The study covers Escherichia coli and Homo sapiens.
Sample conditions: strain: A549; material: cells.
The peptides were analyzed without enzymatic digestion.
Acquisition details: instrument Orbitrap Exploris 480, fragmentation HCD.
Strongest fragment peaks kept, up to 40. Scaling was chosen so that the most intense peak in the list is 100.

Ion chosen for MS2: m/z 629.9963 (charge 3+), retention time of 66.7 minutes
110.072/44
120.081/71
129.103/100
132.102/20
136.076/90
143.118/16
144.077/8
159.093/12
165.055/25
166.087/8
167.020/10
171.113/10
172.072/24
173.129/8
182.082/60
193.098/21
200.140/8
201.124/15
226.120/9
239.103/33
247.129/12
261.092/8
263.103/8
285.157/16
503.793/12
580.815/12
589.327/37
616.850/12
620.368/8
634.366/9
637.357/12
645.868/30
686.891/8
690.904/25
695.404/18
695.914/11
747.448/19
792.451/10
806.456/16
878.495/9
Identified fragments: Imm-H = 110.072, Imm-Y = 136.076, int. GL-CO = 143.118, a2 = 144.077, int. GL = 171.113, b2 = 172.072, y1 = 182.082, y2 = 239.103, int. ME = 261.092, b3 = 285.157, b11-NH3(2+) = 580.815, b11(2+) = 589.327, b12-NH3(2+) = 637.357, b12(2+) = 645.868, b13-NH3(2+) = 686.891, b13(2+) = 695.404
Matches:
#1 NGLTLVSRAHQLVMEGY, high, 90%
Share of listed intensity explained: 48%; Bonds covered: 7 of 16; Neutral mass: 1886.967 Da; Order not shown by the fragments: N1-G2, T4-Q11, M14-E15